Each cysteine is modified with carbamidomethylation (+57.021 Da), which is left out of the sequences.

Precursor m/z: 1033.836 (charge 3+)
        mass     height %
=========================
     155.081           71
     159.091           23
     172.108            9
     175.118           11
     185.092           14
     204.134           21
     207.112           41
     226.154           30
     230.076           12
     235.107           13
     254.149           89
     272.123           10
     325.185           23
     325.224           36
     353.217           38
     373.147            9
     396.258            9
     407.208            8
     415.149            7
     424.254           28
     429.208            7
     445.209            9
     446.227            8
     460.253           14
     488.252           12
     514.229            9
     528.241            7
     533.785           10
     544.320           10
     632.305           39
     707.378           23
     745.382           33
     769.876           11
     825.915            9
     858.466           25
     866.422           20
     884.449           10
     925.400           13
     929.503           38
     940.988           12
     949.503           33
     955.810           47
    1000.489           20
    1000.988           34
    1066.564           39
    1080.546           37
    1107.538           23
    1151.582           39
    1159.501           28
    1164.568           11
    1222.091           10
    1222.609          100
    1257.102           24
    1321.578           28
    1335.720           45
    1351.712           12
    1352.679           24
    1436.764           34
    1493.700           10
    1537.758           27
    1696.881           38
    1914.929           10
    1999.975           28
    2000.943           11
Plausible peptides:
1. AYPGVVANDNVSFDIGEGEVHALLGENGAGK | 99%
Modified residues: none; Chemical formula: C135H207N37O47; Explained intensity: 42%; From protein: Sugar ABC transporter, ATP-binding protein (SPO0651, Q5LVP9); Measured neutral mass: 3098.486 Da; Residues the ladder does not order: A1-Y2, P3-V5, A7-N8, D9-V11, S12-I15, G16-V20, G25-A29, G30-K31
Interpreted peaks: [(204.134, "y(2)"), (207.112, "a(2)"), (235.107, "b(2)"), (254.149, "internal PGV"), (353.217, "internal PGVV"), (424.254, "internal PGVVA"), (429.208, "y(5)-NH3"), (460.253, "a(5)"), (488.252, "b(5)"), (533.785, "y(11)^2"), (632.305, "y(7)"), (745.382, "y(8)"), (858.466, "y(9)"), (929.503, "y(10)"), (955.810, "y(29)^3"), (1000.489, "y(20)^2"), (1000.988, "y(20)^2 iso1"), (1066.564, "y(11)"), (1164.568, "y(23)^2"), (1257.102, "y(25)^2"), (1537.758, "y(16)"), (1999.975, "y(20)")]

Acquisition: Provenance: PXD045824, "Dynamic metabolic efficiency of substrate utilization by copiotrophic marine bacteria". Organisms in this study: Alteromonas macleodii and Ruegeria pomeroyi DSS-3. Recorded for this sample: strain: DSS-3; material: cells; medium: acetate. Digested with trypsin. For these measurements the instrument was Orbitrap Fusion.